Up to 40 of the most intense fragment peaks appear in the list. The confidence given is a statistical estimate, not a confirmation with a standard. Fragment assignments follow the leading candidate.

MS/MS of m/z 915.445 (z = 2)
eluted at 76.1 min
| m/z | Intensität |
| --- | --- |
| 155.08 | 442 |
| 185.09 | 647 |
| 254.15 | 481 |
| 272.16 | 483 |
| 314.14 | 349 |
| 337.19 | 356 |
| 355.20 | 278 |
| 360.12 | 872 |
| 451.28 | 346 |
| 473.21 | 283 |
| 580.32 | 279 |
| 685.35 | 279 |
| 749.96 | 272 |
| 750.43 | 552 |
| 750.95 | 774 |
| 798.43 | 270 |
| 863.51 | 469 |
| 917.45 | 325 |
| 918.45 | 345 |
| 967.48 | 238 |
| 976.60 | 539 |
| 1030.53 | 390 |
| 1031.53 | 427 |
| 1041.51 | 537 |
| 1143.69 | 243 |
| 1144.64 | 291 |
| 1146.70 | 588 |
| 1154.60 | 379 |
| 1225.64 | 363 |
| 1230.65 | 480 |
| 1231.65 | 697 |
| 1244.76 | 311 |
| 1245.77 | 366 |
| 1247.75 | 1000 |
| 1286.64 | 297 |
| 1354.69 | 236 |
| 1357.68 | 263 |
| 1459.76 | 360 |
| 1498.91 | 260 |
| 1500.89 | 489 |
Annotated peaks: 967.48 -> y8, 1286.64 -> y11 +GYV, 1357.68 -> y12 +A, 360.12 -> b3 +[+42.0106]-MEG, 473.21 -> b4 +L
ID: [+42.0106]-MEGLAGYVYKAASEGK[+114.0429]
Estimated probability: 80%
Alternatives: [+42.0106]-MEGLAGYVYK[+114.0429]AASEGK - 5%
From protein: Protein fem-1 homolog B (FEM1B, Q9UK73); Neutral mass: 1828.875 Da

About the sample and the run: Biological source: Homo sapiens. The sample: strain: HAP1; material: cells; dose: 5 µM; time: 4 hours; extract: diGly (ubiquitin remnant) peptide enrichment. Digestion protease: trypsin. Run on Q Exactive Plus, fragmented with HCD.